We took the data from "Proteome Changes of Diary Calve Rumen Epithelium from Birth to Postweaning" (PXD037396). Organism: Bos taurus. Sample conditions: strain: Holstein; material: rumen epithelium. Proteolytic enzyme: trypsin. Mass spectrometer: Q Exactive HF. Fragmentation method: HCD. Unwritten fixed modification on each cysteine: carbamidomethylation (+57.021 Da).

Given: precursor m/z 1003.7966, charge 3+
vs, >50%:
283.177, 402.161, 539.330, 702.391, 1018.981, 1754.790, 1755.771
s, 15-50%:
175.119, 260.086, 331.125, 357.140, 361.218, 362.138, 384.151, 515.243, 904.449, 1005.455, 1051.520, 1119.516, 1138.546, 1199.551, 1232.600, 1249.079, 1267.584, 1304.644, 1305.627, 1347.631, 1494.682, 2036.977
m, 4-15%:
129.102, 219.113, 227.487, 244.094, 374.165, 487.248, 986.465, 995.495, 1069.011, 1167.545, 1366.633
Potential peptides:
* QCVGTVTLDPSNDQFDINCNELQSVR: 0.60
* none of these: 0.40
Observed mass: 3008.368 Da
Annotation: y1 = 175.119, y3 = 361.218, y9 = 1119.516, y10 = 1232.600, y11 = 1347.631, y12 = 1494.682
Probable second peptide in the scan: SGDAAIVDM[Oxidation]VPGKPMCVESFSDYPPLGR, charge 3, m/z 1004.46; its peaks: b3 = 260.086, b4 = 331.125, b5 = 402.161, b6 = 515.243, y5 = 539.330, y6 = 702.391, y8 = 904.449, y9 = 1051.520, y10 = 1138.546, y11 = 1267.584, y15 = 1754.790